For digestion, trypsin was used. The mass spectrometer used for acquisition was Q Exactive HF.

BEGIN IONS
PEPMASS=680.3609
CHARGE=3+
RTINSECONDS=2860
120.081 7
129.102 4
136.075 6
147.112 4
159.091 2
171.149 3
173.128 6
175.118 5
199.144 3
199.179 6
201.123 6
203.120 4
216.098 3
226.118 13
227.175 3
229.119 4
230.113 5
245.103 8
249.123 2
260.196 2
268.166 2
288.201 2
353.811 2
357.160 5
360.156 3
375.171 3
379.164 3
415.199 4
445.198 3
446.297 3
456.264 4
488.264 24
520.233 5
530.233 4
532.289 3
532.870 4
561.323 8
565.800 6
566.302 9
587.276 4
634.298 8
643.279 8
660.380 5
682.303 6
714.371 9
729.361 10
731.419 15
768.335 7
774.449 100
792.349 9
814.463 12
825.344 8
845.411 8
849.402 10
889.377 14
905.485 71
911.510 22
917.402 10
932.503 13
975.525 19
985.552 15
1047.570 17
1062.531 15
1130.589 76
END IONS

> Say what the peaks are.
y1 = 147.112, y2 = 260.196, y4 = 446.297, y5 = 561.323, y6 = 660.380, y7 = 731.419, y9 = 975.525, y9++ = 488.264, y10 = 1062.531, b2 = 199.144, y1-H2O = 129.102, y8-CH4SO = 814.463, y9-CH4SO++ = 456.264, b3-H2O = 268.166, a2 = 171.149, imm. Y = 136.075

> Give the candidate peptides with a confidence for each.
VVSQYSSLLSPM[Oxidation]AVDSVLK
Conf.: very strong, 99%
Not ruled out: nothing close